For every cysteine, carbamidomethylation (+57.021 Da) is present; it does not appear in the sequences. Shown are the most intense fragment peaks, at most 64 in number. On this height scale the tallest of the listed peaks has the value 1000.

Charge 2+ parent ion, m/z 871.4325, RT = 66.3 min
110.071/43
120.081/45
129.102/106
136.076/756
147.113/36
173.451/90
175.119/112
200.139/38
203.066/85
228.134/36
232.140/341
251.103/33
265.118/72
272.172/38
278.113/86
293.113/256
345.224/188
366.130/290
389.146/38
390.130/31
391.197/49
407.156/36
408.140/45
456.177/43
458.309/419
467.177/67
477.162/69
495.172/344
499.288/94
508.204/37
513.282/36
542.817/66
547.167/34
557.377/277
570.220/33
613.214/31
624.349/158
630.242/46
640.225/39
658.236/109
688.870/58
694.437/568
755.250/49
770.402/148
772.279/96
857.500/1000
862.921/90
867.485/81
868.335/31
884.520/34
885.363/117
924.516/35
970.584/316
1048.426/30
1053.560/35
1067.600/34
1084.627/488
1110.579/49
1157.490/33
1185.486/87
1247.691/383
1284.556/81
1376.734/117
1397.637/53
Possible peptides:
- SDYEYNIYHVLIGR 0.99
Modifications: none
Molecular formula: C80H116N20O24
Monoisotopic mass: 1740.8471 Da
Intensity explained: 91%
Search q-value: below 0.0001
Order not shown by the fragments: S1-D2
Interpreted peaks: 857.500: y_7+; 136.076: Y immonium; 694.437: y_6+; 1084.627: y_9+; 458.309: y_4+; 1247.691: y_10+; 495.172: b_4+; 232.140: y_2+; 970.584: y_8+; 366.130: b_3+; 557.377: y_5+; 293.113: int YE; 345.224: y_3+; 624.349: y_10++; 770.402: y_12++; 1376.734: y_11+; 885.363: b_7+; 175.119: y_1+; 658.236: b_5+; 772.279: b_6+; 862.921: precursor-NH3++; 1185.486: b_9+; 278.113: int YN; 203.066: b_2+; 1284.556: b_10+; 265.118: int YE-CO; 477.162: b_4-H2O+; 467.177: a_4+; 542.817: y_9++; 688.870: y_11++; 1397.637: b_11+; 755.250: b_6-NH3+; 391.197: int YNI; 630.242: a_5+; 408.140: int DYE; 456.177: int YEY; 110.071: H immonium; 640.225: b_5-H2O+; 389.146: int EYN-H2O; 200.139: int NI-CO; 513.282: int IYHV; 407.156: int EYN; 228.134: int NI; 1067.600: y_9-NH3+; 570.220: int YEYN; 1157.490: a_9+; 390.130: int DYE-H2O; 868.335: b_7-NH3+; 1048.426: b_8+

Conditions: Species listed for the study: Sulfurospirillum multivorans and Sulfurospirillum cavolei NBRC 109482. Sample conditions: material: cells; extract: crude extract, short SDS gel cleanup. Enzymatic digestion was performed using trypsin. Instrument = Orbitrap Fusion; fragmentation = HCD.